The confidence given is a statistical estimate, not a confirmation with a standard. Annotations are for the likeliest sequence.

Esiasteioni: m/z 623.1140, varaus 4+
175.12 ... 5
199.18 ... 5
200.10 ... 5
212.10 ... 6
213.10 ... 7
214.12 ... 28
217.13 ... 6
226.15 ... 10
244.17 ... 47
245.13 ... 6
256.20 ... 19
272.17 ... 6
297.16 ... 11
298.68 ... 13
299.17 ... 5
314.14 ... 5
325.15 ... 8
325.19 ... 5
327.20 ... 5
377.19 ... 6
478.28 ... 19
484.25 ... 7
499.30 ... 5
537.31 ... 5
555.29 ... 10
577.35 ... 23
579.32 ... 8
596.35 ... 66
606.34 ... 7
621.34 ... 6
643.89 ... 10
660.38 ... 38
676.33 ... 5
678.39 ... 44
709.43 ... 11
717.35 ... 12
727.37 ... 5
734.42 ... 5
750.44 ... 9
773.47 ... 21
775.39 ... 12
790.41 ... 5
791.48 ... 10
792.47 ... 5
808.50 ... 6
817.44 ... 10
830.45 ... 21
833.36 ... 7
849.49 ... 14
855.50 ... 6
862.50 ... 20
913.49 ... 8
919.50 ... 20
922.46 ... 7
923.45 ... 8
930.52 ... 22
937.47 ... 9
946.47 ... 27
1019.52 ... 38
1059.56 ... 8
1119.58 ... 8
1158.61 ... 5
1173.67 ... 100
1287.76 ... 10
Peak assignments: 200.10 AQ internal | 212.10 PN internal | 214.12 GGV internal | 226.15 y2-18 | 244.17 y2 | 256.20 a2 | 314.14 AQGG internal | 325.19 LPN internal | 327.20 GGVL internal | 478.28 b4 | 577.35 b5 | 643.89 y11^2+ | 660.38 b6-18 | 678.39 b6 | 750.44 y14^2+ | 773.47 b7-18 | 791.48 b7 | 849.49 y7 | 862.50 b8 | 1173.67 y10
Call: (cam)-LLGHVTIAQGGVLPNIHQNLLPK
Confidence: speculative, 35%
Other possibilities: something unlisted (fair, 65%)
Measured neutral mass: 2488.427 Da

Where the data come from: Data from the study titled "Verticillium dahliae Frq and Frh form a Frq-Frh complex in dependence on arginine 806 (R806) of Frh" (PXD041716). The sample originates from Verticillium dahliae JR2. The sample: strain: JR2; material: mycelium; medium: simulated xylem medium; time: 2 days; extract: GFP pull-down eluate. Digest: trypsin. Acquisition instrument: Q Exactive HF. Note that fragments of known charge are reported as if singly charged.